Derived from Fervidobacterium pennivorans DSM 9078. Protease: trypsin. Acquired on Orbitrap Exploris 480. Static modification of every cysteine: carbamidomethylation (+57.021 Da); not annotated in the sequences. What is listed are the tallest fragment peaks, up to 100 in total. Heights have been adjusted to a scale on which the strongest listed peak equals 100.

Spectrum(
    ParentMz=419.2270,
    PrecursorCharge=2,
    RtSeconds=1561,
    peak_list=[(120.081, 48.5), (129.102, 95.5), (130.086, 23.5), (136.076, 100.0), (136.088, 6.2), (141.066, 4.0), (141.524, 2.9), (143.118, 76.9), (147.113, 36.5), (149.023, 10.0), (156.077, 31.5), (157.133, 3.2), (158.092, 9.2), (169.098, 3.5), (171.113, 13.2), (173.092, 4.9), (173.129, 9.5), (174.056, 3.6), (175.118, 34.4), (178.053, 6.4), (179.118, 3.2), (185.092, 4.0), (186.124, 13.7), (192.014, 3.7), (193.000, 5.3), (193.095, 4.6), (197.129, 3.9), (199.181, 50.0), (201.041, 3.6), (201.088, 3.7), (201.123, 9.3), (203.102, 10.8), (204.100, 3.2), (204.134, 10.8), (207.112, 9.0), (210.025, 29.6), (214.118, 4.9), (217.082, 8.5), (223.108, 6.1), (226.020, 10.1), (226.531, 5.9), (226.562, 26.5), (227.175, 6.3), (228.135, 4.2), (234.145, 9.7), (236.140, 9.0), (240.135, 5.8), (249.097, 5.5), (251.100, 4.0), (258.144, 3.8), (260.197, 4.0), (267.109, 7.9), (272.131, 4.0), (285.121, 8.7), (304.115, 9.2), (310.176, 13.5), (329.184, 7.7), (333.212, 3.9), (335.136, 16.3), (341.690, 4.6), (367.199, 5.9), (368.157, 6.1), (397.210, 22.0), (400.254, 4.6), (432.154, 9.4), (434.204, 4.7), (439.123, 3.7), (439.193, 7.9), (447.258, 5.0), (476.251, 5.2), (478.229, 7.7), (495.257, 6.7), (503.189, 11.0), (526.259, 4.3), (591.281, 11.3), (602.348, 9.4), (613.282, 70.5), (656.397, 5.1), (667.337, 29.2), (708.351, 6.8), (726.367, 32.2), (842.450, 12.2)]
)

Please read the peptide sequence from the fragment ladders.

Precursor m/z 419.2270, charge 2+, neutral mass 836.439 Da.

Beginning at water plus a proton (19.018), read the y ions from the C-terminus:
y1 147.113: +128.095 = K
y2 234.145: +87.032 = S
y3 333.212: +99.067 = V
y4 447.258: +114.046 = N
y6 667.337: +220.079 = a gap (could be G + Y, in either order)
From the last y ion up to MH+: 170.11 = a gap (could be A + V, or G + L/I, in either order)

In the b series, reading runs from the N-terminus and begins at a proton (1.007):
b2 171.113: +170.106 = a gap (could be A + V, or G + L/I, in either order)
b3 228.135: +57.022 = G

The complement of y 447.258 lies 163.06 from b 228.135: Y

Partial sequence: <170.106>GYNVSK.

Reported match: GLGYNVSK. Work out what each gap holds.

170.106 Da is GL, whose residues add up to 170.106.
Peptide mass: 836.439 Da (calculated).

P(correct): 98%
Labelled peaks: y1 at 147.113 | y2 at 234.145 | y3 at 333.212 | y4 at 447.258 | y6 at 667.337 | b2 at 171.113 | b3 at 228.135 | y1-H2O at 129.102 | y1-NH3 at 130.086 | a2 at 143.118 | internal-GYN at 335.136 | internal-GYNV at 434.204 | immonium Y at 136.076